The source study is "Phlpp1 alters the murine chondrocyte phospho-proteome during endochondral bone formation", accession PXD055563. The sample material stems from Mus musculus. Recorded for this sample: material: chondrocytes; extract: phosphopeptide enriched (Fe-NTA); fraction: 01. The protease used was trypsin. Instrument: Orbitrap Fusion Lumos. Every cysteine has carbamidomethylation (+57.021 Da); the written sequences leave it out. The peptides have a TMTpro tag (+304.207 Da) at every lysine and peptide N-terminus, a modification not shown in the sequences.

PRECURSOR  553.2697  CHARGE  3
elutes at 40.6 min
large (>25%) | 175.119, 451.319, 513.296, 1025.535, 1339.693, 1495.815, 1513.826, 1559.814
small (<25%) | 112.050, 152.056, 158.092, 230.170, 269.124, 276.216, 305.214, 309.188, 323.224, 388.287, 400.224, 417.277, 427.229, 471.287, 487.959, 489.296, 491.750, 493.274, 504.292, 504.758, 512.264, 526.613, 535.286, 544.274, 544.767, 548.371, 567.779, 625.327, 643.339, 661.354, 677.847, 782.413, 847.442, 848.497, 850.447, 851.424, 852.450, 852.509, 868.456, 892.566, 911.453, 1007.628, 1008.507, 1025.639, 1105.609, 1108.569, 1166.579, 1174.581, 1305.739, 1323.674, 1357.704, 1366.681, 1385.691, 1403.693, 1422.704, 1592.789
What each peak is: [(158.092, "y1-NH3"), (175.119, "y1"), (305.214, "tag ion"), (400.224, "y6 2+"), (504.758, "y8-NH3 2+"), (535.286, "b2-H3PO4"), (625.327, "y5-H2O"), (643.339, "y5"), (782.413, "y6-NH3"), (911.453, "y7-NH3"), (1008.507, "y8-NH3"), (1025.535, "y8"), (1108.569, "y9-H3PO4"), (1385.691, "b9-H3PO4")]
Suggested sequence: M[+15.9949]T[+79.9663]PEREPLER, 0.99
Mods: oxidation on M1 and phosphorylation on T2
Chemical formula: C60[13C]7H114N17[15N]2O25PS
Calculated monoisotopic mass: 1656.7867 Da
Precursor error: +0.3 ppm
Share of listed intensity explained: 22%
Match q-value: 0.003
Observed mass: 1656.787 Da
Order taken from the database: M1-T2, P3-E4, E6-E9